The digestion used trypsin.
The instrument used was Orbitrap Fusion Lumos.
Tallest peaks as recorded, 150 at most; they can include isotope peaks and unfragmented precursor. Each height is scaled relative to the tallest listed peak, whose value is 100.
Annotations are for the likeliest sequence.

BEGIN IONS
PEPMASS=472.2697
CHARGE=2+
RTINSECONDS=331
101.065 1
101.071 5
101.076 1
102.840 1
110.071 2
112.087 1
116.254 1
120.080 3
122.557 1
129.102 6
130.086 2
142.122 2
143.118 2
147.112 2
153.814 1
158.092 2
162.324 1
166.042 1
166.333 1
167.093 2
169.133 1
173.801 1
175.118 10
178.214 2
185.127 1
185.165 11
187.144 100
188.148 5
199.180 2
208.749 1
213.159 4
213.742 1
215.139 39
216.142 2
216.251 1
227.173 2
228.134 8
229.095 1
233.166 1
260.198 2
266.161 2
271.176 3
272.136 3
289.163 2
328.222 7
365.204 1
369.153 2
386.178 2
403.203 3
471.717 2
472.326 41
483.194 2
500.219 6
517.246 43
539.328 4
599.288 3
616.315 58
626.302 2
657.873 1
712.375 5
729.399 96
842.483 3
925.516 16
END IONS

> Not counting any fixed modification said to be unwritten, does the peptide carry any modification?
No, none.

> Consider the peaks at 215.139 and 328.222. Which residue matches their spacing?
It works out to 113.083, which fits leucine or isoleucine (L/I) (residue mass 113.084).

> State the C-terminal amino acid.
It is arginine (R).

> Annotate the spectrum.
175.118 is y1 +R, 289.163 is y2 +N, 403.203 is y3 +N, 517.246 is y4 +N, 616.315 is y5 +V, 729.399 is y6 +L, 365.204 is y6++, 842.483 is y7 +L, 215.139 is b2 +TL, 328.222 is b3 +L, 158.092 is y1-NH3, 272.136 is y2-NH3, 386.178 is y3-NH3, 500.219 is y4-NH3, 599.288 is y5-NH3, 712.375 is y6-NH3, 187.144 is a2, 185.165 is int. LV-CO, 199.180 is int. LL-CO, 213.159 is int. LV, 227.173 is int. LL, 229.095 is int. NN, 112.087 is imm. R-NH3, 188.148 is a2 M+1, 216.142 is b2 M+1

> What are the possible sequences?
TLLVNNNR - 0.99

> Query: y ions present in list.
y1, y2, y3, y4, y5, y6 and y7.

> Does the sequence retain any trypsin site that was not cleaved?
It has none.

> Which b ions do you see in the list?
b2 and b3.

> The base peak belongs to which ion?
It is a2 at m/z 187.144: the first 2 residues (TL), charge 1+, minus CO.